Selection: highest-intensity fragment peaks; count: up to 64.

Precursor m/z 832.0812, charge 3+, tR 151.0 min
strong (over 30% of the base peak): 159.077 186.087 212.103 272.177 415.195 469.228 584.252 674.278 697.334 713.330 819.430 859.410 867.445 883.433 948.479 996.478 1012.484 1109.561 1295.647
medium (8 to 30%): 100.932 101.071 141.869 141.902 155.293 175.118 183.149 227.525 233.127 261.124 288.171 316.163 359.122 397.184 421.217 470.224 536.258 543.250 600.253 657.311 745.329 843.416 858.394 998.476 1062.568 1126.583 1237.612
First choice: LW[Oxidation]DQDIAIAGTGQIEGLLDYMR - likely
Peak labels: {"y8": 996.478, "y7": 867.445, "y9": 1109.561, "y5": 697.334, "y3": 469.228, "y4": 584.252, "b5": 674.278, "b7": 858.394, "a2": 288.171, "y1": 175.118, "y10": 1237.612, "Imm-Q": 101.071, "b2": 316.163}

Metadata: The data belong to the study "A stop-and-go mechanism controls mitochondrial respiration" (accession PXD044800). The analysed material came from Saccharomyces cerevisiae. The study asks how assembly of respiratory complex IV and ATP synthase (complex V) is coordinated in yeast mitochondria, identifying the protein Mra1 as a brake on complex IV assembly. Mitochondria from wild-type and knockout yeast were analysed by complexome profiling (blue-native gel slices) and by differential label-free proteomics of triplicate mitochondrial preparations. Conditions of this sample: material: mitochondria. Digestion of the proteins employed trypsin. The instrument in this experiment was Orbitrap Exploris 480.